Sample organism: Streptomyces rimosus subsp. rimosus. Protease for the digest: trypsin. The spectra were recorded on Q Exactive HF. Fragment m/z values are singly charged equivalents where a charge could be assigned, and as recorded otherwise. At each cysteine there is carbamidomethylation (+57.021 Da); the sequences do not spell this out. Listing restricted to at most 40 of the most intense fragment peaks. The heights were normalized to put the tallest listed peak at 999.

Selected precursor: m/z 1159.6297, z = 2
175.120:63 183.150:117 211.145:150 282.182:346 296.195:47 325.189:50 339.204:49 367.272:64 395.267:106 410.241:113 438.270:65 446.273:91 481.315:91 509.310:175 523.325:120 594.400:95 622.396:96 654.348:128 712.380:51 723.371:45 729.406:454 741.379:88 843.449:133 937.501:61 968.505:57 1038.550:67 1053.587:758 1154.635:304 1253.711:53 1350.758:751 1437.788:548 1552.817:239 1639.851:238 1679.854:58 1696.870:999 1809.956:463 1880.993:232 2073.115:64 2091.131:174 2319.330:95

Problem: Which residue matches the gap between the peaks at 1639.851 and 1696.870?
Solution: A difference of 57.019 is observed; it matches glycine (G), residue mass 57.021.

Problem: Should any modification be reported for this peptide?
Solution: Negative.

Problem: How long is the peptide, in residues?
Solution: It has 23 residues.

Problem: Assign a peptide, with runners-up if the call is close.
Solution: AGVPLALGSDSPVTPLNPWGTLR (near certain, 99%)

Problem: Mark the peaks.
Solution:
175.120 y1
183.150 internal-PL-CO
211.145 internal-PL
282.182 internal-PLA
325.189 b4
395.267 internal-PLAL
438.270 b5
446.273 y4
481.315 a6
509.310 b6
594.400 a7
622.396 b7
712.380 y6-NH3
729.406 y6
843.449 y7
968.505 b11
1053.587 y9
1154.635 y10
1253.711 y11
1350.758 y12
1437.788 y13
1552.817 y14
1639.851 y15
1679.854 y16-NH3
1696.870 y16
1809.956 y17
1880.993 y18
2073.115 y20-H2O
2091.131 y20

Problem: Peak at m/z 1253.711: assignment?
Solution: The peak at m/z 1253.711 is assigned to y11, which represents the last 11 residues (VTPLNPWGTLR), charge 1+.

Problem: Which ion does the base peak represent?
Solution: The ion y16 gives the peak at m/z 1696.870; it corresponds to the last 16 residues (GSDSPVTPLNPWGTLR), charge 1+.